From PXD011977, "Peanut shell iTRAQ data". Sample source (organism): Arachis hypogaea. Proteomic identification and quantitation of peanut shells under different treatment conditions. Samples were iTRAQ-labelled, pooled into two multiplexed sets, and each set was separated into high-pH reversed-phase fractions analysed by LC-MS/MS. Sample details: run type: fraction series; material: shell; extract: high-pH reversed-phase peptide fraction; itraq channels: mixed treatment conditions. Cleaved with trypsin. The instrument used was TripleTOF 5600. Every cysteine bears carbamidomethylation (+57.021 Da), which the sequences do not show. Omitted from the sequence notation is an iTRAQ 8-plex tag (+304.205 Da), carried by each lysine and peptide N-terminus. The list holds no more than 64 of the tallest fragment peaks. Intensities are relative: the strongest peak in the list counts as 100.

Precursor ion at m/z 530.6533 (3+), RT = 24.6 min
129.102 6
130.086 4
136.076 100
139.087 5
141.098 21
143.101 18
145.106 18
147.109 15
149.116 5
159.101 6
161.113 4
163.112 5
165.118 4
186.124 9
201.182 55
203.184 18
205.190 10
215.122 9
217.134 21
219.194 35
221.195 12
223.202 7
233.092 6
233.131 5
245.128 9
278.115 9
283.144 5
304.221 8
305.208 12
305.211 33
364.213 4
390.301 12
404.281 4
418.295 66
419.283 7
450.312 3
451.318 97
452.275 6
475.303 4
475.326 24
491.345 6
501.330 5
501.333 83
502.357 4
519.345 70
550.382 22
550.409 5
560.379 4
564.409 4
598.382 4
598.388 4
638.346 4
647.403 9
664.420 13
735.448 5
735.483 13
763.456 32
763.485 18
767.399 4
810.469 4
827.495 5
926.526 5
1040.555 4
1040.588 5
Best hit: LTPFYNVK (0.99)
Monoisotopic mass: 1588.9438 Da | Error: -3.6 ppm | Explained intensity: 59% | Order taken from the database: P3-F4
Annotation: 136.076 imm. Y | 217.134 int. PF-CO | 245.128 int. PF | 278.115 int. YN | 305.211 tag ion | 390.301 a1 | 418.295 b1 | 451.318 y1 | 491.345 a2 | 501.333 b2-H2O | 519.345 b2 | 550.382 y2 | 598.388 b3-H2O | 647.403 y3-NH3 | 664.420 y3 | 763.456 b4 | 810.469 y4-NH3 | 827.495 y4 | 926.526 b5 | 1040.588 b6